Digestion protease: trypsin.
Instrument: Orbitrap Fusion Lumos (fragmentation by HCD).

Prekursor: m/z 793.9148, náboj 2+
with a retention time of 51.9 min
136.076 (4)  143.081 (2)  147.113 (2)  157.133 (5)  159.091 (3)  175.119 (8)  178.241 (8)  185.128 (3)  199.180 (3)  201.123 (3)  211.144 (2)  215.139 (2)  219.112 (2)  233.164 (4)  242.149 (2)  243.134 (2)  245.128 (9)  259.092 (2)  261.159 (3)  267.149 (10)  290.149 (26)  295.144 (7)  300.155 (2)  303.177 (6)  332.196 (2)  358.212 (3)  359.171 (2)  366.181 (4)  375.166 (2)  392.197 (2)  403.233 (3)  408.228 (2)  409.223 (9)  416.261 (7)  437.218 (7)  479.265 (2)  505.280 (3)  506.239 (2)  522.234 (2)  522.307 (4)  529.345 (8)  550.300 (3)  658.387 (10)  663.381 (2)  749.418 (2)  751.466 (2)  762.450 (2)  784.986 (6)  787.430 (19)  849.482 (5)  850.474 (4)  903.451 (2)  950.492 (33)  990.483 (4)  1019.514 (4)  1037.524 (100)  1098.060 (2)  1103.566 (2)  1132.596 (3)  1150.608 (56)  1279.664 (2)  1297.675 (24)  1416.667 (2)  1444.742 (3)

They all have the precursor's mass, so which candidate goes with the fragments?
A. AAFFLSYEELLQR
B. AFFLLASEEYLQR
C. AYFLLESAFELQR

Answer: A (AAFFLSYEELLQR). Matched ions (b and y): 15 for A, 7 for B and 3 for C.

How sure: very high, 99%
Ion assignments:
175.119 y1
303.177 y2
416.261 y3
529.345 y4
658.387 y5
787.430 y6
950.492 y7
1037.524 y8
1150.608 y9
1297.675 y10
1444.742 y11
143.081 b2
290.149 b3
437.218 b4
550.300 b5
1019.514 y8-H2O
1132.596 y9-H2O
1279.664 y10-H2O
409.223 a4
522.307 a5
201.123 internal LS
215.139 internal EL-CO
219.112 internal AF
233.164 internal FL-CO
242.149 internal LQ
243.134 internal EL
259.092 internal EE
261.159 internal FL
267.149 internal FF-CO
295.144 internal FF
366.181 internal AFF
408.228 internal FFL
479.265 internal AFFL
136.076 immonium Y